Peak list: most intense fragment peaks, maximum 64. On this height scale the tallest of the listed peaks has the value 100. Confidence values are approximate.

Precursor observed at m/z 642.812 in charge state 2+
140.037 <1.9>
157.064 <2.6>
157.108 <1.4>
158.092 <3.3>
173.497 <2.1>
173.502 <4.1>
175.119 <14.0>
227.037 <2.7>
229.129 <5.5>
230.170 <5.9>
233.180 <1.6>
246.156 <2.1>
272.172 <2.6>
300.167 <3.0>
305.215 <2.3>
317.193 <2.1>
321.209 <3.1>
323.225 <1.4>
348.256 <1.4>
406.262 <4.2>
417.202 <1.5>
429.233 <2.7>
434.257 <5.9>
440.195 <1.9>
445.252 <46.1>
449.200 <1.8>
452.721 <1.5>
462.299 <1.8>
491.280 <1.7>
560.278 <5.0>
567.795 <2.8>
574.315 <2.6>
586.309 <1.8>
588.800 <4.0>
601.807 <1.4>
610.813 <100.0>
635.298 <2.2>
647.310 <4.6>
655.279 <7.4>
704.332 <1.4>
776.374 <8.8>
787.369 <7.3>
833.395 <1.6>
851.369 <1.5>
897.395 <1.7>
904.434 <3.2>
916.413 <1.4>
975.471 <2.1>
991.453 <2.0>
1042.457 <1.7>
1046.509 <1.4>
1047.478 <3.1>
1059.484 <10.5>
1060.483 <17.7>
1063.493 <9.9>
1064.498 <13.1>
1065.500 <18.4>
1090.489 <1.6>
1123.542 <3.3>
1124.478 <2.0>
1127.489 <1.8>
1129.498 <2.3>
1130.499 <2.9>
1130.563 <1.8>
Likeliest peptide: [TMTpro]-EGM[Oxidation]SDGAAAR (99%)
Modified residues: a TMTpro tag on the N-terminus and oxidation on M3
Molecular formula: C44[13C]7H86N14[15N]2O20S
Share of listed intensity explained: 60%
Bond coverage: 9 of 9
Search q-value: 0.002
Source protein: Aquaporin-4 (Aqp4, A0A0G2K336)
Observed mass: 1283.609 Da
Order not fixed by the main ion series: none
Labelled peaks: 157.11 (y1-H2O); 158.09 (y1-NH3); 175.12 (y1); 229.13 (y2-NH3); 246.16 (y2); 300.17 (y3-NH3); 305.22 (intact tag); 317.19 (y3); 406.26 (a1); 434.26 (b1); 445.25 (y5); 491.28 (b2); 560.28 (y6); 574.32 (b3-CH4SO); 610.81 (prec-CH4SO++); 647.31 (y7); 776.37 (b5-CH4SO); 787.37 (y9-CH4SO); 833.40 (b6-CH4SO); 851.37 (y9); 897.40 (b6); 904.43 (b7-CH4SO); 975.47 (b8-CH4SO); 1046.51 (b9-CH4SO)

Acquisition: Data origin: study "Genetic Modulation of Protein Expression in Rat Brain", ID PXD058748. Sample: Rattus norvegicus. The sample: material: whole brain. Cleaved with trypsin. The instrument was Orbitrap Fusion, and the fragmentation method was HCD.